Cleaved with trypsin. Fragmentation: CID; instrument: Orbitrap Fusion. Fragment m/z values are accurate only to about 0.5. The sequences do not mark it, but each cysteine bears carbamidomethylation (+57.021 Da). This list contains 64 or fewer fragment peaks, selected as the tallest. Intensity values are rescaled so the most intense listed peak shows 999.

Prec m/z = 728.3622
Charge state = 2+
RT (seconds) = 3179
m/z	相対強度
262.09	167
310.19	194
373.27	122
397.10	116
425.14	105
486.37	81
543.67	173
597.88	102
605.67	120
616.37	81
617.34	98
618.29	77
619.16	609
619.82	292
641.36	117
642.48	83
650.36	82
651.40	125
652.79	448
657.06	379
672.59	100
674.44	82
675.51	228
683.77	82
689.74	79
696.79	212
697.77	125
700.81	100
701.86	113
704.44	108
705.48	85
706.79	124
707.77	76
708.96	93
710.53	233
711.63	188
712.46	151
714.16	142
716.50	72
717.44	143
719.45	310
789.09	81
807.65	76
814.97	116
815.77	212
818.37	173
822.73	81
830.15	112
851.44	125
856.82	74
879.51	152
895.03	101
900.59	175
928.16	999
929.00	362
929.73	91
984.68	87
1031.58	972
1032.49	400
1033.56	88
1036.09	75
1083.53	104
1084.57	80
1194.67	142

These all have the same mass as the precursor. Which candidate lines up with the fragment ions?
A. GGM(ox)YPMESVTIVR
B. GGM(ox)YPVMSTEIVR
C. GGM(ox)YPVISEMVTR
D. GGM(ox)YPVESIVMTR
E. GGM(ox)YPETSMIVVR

Choice E, GGM(ox)YPETSMIVVR. For the b and y ions, the match counts are 7 for A, 7 for B, 5 for C, 7 for D and 11 for E.

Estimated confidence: confident
Fragment matches: b3+ at 262.09, y3+ at 373.27, a4+ at 397.10, b4+ at 425.14, y4+ at 486.37, y10++ at 597.88, y5+ at 617.34, b6+ at 651.40, y6+ at 704.44, precursor-H2O++ at 719.45, y9+ at 1031.58, y9+ 13C at 1032.49, b10+ at 1083.53, b10+ 13C at 1084.57, y10+ at 1194.67